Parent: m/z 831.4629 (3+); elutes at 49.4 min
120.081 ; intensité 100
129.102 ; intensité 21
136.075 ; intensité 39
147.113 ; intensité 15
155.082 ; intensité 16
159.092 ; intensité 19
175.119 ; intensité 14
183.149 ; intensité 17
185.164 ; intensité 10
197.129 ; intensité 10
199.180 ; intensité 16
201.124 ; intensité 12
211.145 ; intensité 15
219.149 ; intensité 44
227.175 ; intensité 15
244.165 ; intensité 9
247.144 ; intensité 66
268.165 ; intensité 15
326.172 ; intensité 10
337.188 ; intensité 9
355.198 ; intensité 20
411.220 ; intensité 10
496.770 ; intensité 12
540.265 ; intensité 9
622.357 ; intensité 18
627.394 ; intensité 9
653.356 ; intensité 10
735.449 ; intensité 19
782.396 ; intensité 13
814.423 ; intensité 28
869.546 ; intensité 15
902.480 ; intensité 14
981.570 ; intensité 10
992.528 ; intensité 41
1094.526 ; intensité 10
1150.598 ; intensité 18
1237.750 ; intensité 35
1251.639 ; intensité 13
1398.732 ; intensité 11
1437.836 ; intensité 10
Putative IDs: {"FVIPGISPGIIFTGTPIEIEYTK": "very high, 99%"}
Mods: none; Theoretical neutral mass: 2491.3614 Da; Error: +2.2 ppm; Share of listed intensity explained: 71%; Cleavages seen: 12 of 22; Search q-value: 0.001; Order not fixed by the main ion series: F1-V2, I3-I6, S7-I10, G14-T15, P16-I17, Y21-T22
Matched peaks: 120.08 -> F immonium; 129.10 -> y1-H2O; 136.08 -> Y immonium; 147.11 -> y1; 155.08 -> internal PG; 183.15 -> internal IP-CO; 199.18 -> internal II-CO; 201.12 -> internal IS; 211.15 -> internal IP; 219.15 -> a2; 227.18 -> internal II; 247.14 -> b2; 268.17 -> internal IPG; 355.20 -> internal PGIS; 411.22 -> y3; 496.77 -> y8++; 540.27 -> y4; 627.39 -> b6; 653.36 -> y5; 782.40 -> y6; 981.57 -> b10; 992.53 -> y8; 1150.60 -> y10; 1251.64 -> y11; 1398.73 -> y12

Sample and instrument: The peptides come from proteins digested with trypsin. The peptide ions were fragmented by HCD; the mass spectrometer was Q Exactive HF.